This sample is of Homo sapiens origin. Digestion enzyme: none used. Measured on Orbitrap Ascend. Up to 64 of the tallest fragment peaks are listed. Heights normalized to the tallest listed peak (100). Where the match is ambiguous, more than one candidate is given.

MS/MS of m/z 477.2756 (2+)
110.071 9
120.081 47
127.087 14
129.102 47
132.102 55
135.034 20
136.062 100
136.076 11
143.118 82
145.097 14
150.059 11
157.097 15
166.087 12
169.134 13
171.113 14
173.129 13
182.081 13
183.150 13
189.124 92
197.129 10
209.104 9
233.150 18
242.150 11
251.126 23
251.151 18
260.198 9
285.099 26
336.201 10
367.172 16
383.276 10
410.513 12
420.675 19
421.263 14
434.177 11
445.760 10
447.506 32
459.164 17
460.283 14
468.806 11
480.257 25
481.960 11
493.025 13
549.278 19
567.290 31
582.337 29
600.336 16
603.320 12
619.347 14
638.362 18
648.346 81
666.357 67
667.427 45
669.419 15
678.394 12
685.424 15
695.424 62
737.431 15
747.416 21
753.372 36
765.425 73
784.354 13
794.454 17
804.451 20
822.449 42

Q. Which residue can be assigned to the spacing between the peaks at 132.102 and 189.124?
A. Delta = 57.022; match: glycine (G) (residue mass 57.021).

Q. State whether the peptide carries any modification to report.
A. No modifications to list.

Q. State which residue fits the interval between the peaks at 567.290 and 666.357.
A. That is a gap of 99.067, so it matches valine (V) (residue mass 99.068).

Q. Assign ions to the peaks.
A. 189.124 -> y2 | 648.346 -> b6-H2O | 765.425 -> b7 | 666.357 -> b6 | 132.102 -> y1 | 822.449 -> b8 | 567.290 -> b5 | 480.257 -> b4 | 747.416 -> b7-H2O | 549.278 -> b5-H2O | 638.362 -> a6 | 794.454 -> a8 | 367.172 -> b3 | 737.431 -> a7 | 171.113 -> y2-H2O | 110.071 -> imm. H

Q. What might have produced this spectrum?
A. TQHLSVVGI, confident

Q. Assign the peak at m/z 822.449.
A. The ion observed at m/z 822.449 is b8. It represents the first 8 residues (TQHLSVVG), charge 1+.

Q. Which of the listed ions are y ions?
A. y1 and y2.